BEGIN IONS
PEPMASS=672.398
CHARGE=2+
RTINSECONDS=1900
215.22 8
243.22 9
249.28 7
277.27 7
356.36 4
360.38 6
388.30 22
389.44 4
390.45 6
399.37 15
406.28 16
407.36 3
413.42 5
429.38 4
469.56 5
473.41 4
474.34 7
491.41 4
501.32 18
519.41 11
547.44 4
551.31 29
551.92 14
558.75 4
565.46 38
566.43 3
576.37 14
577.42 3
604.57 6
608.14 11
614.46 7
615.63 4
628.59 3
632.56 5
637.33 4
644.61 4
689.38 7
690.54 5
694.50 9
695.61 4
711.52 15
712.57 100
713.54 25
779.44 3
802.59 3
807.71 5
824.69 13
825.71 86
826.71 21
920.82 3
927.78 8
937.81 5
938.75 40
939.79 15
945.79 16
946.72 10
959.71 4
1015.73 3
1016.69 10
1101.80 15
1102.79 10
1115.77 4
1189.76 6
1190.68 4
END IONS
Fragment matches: y3 +PFK[Label:13C(6)15N(2)] 399.37 | y4 +R[Label:13C(6)15N(4)] 565.46 | y5 +F 712.57 | y6 +L 825.71 | y6^2 413.42 | y7 +L 938.75 | y8 +Y 1101.80 | y8^2 551.31 | y9^2 +L 608.14 | b2 +EL 243.22 | b3 +Y 406.28 | b4 +L 519.41 | b5 +L 632.56 | b6 +F 779.44 | b7 +R[Label:13C(6)15N(4)] 945.79 | b9 +PF 1189.76 | y4-H2O 547.44 | y5-H2O 694.50 | b3-H2O 388.30 | b4-H2O 501.32 | b5-H2O 614.46 | b7-H2O 927.78 | a2 215.22 | a4 491.41 | a5 604.57 | b3-H2O M+1 389.44 | b3 M+1 407.36 | y4 M+1 566.43 | b5-H2O M+1 615.63 | y5 M+1 713.54 | y6 M+1 826.71 | y7 M+1 939.79 | b7 M+1 946.72 | y8 M+1 1102.79 | b9 M+1 1190.68
Match: ELYLLFR[Label:13C(6)15N(4)]PFK[Label:13C(6)15N(2)], 0.99
PTMs: a heavy SILAC label on R7 and a heavy SILAC label on K10
Formula: C55[13C]12H100N8[15N]6O14
Calculated mass: 1342.7768 Da
Share of listed intensity explained: 77%
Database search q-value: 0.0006
Observed mass: 1342.781 Da
Order taken from the database: P8-F9

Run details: Organism(s): Mus musculus. The study asks whether TET1 has catalytic activity-independent functions at bivalent genes in mouse embryonic stem cells by mapping its protein interactome. FLAG-tagged TET1 immunoprecipitates were compared with empty-vector immunoprecipitates by SILAC, in two label-swapped biological replicates. FLAG immunoprecipitation, SDS elution, SDS-PAGE with 5-7 gel slices per lane, trypsin digestion; nano reverse-phase C18 LC, LTQ-Orbitrap Velos with CID; SILAC light versus heavy (Lys6 or Lys8/Arg10) label swap. Recorded for this sample: material: embryonic stem cells; silac mix: empty vector IP (light) vs Tet1 FLAG IP (heavy). enzyme=trypsin. Instrument used: LTQ Orbitrap Velos. Fragmentation used: CID. Low-resolution MS/MS; allow 0.5 m/z on fragment masses.